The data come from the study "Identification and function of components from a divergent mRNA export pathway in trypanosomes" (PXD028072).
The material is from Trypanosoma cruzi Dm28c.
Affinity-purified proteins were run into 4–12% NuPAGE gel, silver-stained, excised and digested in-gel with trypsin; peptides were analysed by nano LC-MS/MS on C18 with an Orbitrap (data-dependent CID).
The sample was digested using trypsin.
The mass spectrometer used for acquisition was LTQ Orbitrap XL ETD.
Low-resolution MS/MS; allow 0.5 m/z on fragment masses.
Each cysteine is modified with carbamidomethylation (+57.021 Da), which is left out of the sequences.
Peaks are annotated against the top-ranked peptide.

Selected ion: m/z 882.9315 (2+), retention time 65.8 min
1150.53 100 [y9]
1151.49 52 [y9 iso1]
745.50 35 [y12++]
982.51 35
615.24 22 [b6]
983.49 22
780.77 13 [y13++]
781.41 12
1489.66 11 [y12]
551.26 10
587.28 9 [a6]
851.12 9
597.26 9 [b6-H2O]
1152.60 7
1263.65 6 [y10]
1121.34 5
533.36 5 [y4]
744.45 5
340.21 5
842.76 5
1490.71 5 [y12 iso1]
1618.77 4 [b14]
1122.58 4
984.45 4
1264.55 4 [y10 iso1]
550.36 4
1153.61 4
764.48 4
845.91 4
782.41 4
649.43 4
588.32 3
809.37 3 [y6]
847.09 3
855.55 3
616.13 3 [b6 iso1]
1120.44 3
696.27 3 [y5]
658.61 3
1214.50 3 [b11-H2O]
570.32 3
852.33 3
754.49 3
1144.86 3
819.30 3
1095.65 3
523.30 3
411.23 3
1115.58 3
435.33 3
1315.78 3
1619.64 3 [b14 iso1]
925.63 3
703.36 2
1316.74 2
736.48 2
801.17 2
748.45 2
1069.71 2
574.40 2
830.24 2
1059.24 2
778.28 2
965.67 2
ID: GM[Oxidation]APEIPEDLYCLIK
Assignment confidence: high, 99%
Chemical formula: C78H125N17O25S2; Precursor error: +0.6 ppm; Cleavages seen: 8 of 14; Protein match: 40S ribosomal protein S13 (TCDM_13834, V5BSE4); Taxon: Trypanosoma cruzi